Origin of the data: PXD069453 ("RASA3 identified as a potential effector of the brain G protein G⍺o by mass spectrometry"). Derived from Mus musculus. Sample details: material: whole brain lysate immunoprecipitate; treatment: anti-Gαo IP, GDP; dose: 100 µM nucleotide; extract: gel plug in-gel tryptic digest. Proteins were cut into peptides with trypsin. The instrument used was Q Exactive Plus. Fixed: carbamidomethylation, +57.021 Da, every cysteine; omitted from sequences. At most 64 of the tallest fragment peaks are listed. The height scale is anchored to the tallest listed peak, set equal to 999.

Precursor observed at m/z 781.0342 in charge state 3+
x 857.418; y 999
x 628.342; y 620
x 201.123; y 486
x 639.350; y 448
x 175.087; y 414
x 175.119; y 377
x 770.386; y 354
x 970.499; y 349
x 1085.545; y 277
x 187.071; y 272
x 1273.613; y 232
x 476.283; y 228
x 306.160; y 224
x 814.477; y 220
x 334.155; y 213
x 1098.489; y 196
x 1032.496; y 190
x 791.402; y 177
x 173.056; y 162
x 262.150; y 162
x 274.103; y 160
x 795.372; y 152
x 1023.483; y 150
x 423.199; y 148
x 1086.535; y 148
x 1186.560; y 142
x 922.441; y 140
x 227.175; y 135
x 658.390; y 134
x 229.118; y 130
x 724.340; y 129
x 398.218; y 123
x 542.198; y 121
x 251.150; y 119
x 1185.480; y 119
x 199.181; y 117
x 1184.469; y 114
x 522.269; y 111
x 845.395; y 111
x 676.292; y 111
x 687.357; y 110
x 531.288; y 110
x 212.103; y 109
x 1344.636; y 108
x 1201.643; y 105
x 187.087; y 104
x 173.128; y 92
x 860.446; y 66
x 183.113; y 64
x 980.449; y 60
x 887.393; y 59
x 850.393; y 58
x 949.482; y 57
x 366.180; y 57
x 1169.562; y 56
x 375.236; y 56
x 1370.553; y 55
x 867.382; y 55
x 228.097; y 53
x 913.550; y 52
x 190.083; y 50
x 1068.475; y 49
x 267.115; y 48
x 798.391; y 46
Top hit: DASPGGPGGPGFASTDISMYTLSR
Posterior probability: 0.99
Competing matches: none
Elemental formula: C100H153N27O36S | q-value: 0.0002 | Protein's organism: Mus musculus | Neutral mass: 2340.081 Da
Fragment matches:
x 857.418; y 999; id y7
x 628.342; y 620; id unassigned
x 201.123; y 486; id unassigned
x 639.350; y 448; id y5
x 175.087; y 414; id unassigned
x 175.119; y 377; id y1
x 770.386; y 354; id y6
x 970.499; y 349; id y8
x 1085.545; y 277; id y9
x 187.071; y 272; id b2
x 1273.613; y 232; id y11
x 476.283; y 228; id y4
x 306.160; y 224; id unassigned
x 814.477; y 220; id unassigned
x 334.155; y 213; id unassigned
x 1098.489; y 196; id unassigned
x 1032.496; y 190; id unassigned
x 791.402; y 177; id unassigned
x 173.056; y 162; id unassigned
x 262.150; y 162; id y2
x 274.103; y 160; id b3
x 795.372; y 152; id unassigned
x 1023.483; y 150; id unassigned
x 423.199; y 148; id int PGGPGG
x 1086.535; y 148; id unassigned
x 1186.560; y 142; id y10
x 922.441; y 140; id unassigned
x 227.175; y 135; id unassigned
x 658.390; y 134; id unassigned
x 229.118; y 130; id unassigned
x 724.340; y 129; id unassigned
x 398.218; y 123; id unassigned
x 542.198; y 121; id unassigned
x 251.150; y 119; id unassigned
x 1185.480; y 119; id unassigned
x 199.181; y 117; id unassigned
x 1184.469; y 114; id unassigned
x 522.269; y 111; id unassigned
x 845.395; y 111; id unassigned
x 676.292; y 111; id unassigned
x 687.357; y 110; id unassigned
x 531.288; y 110; id unassigned
x 212.103; y 109; id int PGG
x 1344.636; y 108; id y12
x 1201.643; y 105; id unassigned
x 187.087; y 104; id unassigned
x 173.128; y 92; id unassigned
x 860.446; y 66; id unassigned
x 183.113; y 64; id unassigned
x 980.449; y 60; id unassigned
x 887.393; y 59; id unassigned
x 850.393; y 58; id unassigned
x 949.482; y 57; id unassigned
x 366.180; y 57; id unassigned
x 1169.562; y 56; id y10-17
x 375.236; y 56; id y3
x 1370.553; y 55; id unassigned
x 867.382; y 55; id unassigned
x 228.097; y 53; id unassigned
x 913.550; y 52; id unassigned
x 190.083; y 50; id unassigned
x 1068.475; y 49; id b13
x 267.115; y 48; id unassigned
x 798.391; y 46; id unassigned